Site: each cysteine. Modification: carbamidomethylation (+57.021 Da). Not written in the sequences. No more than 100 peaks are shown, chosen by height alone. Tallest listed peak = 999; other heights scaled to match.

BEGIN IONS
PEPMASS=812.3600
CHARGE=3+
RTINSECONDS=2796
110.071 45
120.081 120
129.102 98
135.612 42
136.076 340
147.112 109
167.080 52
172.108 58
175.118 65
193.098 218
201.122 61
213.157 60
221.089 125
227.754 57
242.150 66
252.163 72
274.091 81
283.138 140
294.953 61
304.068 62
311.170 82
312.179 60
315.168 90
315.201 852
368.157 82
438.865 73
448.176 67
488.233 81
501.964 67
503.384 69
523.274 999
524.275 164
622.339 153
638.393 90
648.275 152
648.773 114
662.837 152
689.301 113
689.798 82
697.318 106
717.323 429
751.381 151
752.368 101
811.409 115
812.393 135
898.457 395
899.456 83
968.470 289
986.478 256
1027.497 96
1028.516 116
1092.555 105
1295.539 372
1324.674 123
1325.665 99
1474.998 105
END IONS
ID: YNSDDNLCEPSLEFEVPNHR, 90%
Chemical formula: C103H151N29O38S; Monoisotopic mass: 2434.0496 Da; Mass error: +3.5 ppm; Matched intensity: 35%; Cleavages seen: 8 of 19; Taxon: Homo sapiens; Observed mass: 2434.058 Da; Residues the ladder does not order: Y1-E9, P10-L12, P17-N18
Labelled peaks:
mz,ion
110.071,imm H
120.081,imm F
136.076,imm Y
175.118,y1
311.170,internal VPN
312.179,y2
523.274,y4
524.275,y4 isotope
622.339,y5
662.837,y11 2+
751.381,y6
898.457,y7
899.456,y7 isotope
1027.497,y8
1324.674,y11

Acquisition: Derived from Homo sapiens. Fragmentation method: HCD.